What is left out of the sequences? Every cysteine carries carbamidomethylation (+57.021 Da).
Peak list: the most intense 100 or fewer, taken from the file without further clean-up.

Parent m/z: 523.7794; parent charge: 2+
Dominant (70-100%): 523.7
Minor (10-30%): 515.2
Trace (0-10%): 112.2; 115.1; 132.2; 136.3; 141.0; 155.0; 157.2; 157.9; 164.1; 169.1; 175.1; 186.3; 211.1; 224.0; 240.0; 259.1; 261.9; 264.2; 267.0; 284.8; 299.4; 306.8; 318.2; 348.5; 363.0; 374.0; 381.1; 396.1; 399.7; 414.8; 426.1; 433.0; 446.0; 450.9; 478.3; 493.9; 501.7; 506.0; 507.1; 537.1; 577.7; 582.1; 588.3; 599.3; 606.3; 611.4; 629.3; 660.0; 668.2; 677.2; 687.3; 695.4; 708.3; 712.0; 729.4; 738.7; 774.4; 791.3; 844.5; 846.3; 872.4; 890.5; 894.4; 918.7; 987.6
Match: RVNAVATCR
Confidence: 99%
Mods: only the fixed ones
Theoretical neutral mass: 1045.5451 Da
Error: -0.8 ppm
Share of listed intensity explained: 20%
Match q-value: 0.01
Assignments:
y1-H2O	157.2
y1	175.1
y2-NH3	318.2
y7++	396.1
y8++	446.0
precursor-H2O++	515.2
y5-H2O	588.3
y5	606.3
b6	611.4
y6	677.2
b7-NH3	695.4
y7-NH3	774.4
y7	791.3
a8	844.5
y8	890.5

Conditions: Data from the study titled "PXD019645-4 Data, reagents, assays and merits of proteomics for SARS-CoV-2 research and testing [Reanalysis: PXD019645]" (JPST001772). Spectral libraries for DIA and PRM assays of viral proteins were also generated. Enzyme: trypsin. Recorded on Orbitrap Fusion Lumos. Expect fragment mass errors of up to 0.5 m/z.